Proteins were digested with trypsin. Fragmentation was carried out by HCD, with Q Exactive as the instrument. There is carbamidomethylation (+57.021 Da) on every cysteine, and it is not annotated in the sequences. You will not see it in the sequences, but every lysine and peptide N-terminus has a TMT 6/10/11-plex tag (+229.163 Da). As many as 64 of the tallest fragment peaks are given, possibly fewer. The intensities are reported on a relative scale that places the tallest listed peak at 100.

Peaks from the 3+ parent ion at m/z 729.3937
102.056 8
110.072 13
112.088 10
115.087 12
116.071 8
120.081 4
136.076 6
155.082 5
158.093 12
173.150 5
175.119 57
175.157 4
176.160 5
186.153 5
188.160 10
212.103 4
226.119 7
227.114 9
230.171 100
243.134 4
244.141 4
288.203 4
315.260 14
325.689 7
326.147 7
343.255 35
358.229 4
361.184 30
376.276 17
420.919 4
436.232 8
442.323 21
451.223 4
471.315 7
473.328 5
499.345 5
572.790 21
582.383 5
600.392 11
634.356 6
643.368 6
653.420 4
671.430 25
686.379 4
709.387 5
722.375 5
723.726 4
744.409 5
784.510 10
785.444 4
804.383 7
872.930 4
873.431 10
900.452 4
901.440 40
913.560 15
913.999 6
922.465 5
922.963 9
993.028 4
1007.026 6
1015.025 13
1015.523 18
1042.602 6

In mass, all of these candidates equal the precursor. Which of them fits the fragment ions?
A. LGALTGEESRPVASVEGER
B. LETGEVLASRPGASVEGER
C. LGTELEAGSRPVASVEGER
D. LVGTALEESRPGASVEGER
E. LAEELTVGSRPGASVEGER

D: LVGTALEESRPGASVEGER. Compare the matched b and y ions: 5 for A, 10 for B, 5 for C, 17 for D and 10 for E.

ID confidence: 99%
Peak identities:
m/z 102.056: E immonium
m/z 112.088: R-NH3 immonium
m/z 155.082: int(PG)
m/z 158.093: y1-NH3
m/z 175.119: y1
m/z 226.119: int(PGA)
m/z 230.171: whole tag
m/z 243.134: int(LE)
m/z 244.141: int(SR)
m/z 315.260: a1
m/z 343.255: b1
m/z 361.184: y3
m/z 442.323: b2
m/z 451.223: y9²⁺
m/z 499.345: b3
m/z 572.790: y11²⁺
m/z 582.383: b4-H2O
m/z 600.392: b4
m/z 643.368: b10²⁺
m/z 653.420: b5-H2O
m/z 671.430: b5
m/z 784.510: b6
m/z 804.383: y8
m/z 872.930: y17²⁺
m/z 901.440: y9
m/z 913.560: b7
m/z 922.465: y18²⁺
m/z 922.963: y18²⁺ isotope
m/z 1042.602: b8